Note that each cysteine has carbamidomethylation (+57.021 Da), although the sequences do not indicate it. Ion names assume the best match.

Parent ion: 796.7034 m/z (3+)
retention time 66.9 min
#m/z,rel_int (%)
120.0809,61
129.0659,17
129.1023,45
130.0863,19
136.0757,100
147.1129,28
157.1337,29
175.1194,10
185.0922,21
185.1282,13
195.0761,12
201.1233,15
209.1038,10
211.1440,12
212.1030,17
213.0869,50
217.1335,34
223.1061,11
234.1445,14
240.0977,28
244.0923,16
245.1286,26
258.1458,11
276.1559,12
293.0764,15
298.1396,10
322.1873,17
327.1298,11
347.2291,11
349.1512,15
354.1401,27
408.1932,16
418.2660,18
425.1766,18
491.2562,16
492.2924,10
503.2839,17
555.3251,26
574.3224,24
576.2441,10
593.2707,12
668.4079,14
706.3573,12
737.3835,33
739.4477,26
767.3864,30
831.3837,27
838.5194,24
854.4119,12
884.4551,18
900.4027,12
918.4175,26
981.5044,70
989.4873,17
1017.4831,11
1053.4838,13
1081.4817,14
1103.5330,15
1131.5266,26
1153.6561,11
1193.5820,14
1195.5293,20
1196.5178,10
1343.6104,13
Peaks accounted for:
- immonium Y, 136.0757
- y8, 981.5044
- immonium F, 120.0809
- int. PD, 213.0869
- y1-18, 129.1023
- int. PF-28, 217.1335
- y6, 737.3835
- b7-64, 767.3864
- a2, 157.1337
- y1, 147.1129
- b7, 831.3837
- b8, 918.4175
- b10-64, 1131.5266
- int. PF, 245.1286
- y5, 574.3224
- int. PD-28, 185.0922
- b10, 1195.5293
- y1-17, 130.0863
- y7, 884.4551
- int. NP, 212.1030
- y4, 503.2839
- int. PFY, 408.1932
- y8^2+, 491.2562
- int. YAN, 349.1512
- b9, 1081.4817
- y10, 1193.5820
- b2, 185.1282
- a9, 1053.4838
- b12-64, 1343.6104
- int. PFYANL, 706.3573
- int. PFYAN, 593.2707
- b8-18, 900.4027
- y2, 276.1559
- int. NPD, 327.1298
- b9-64, 1017.4831
- y2-18, 258.1458
Peptide: ALMRPM(+15.99)DSYNPDPFYANLEK
Match confidence: tentative
Other candidates: ALM(+15.99)RPMDSYNPDPFYANLEK - tentative
The peaks do not settle the modification site.
Protein: Hydro-lyase, tartrate/fumarate family, alpha subunit (TDE_1520, Q73MI8) | Protein's organism: Treponema denticola
Another precursor seems to contribute: QQNAQGGFSSTQDTVVALHALSK [z=3] - y2 234.1445, y3 347.2291, y4 418.2660, y5 555.3251, y6 668.4079, y7 739.4477, y8 838.5194, y11 1153.6561

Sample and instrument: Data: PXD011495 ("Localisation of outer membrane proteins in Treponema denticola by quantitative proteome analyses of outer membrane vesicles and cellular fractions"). The biological material was derived from Treponema denticola ATCC 35405. Experimental condition: strain: ATCC 35405. Protein cleavage by trypsin. What were the spectra measured on? Q Exactive.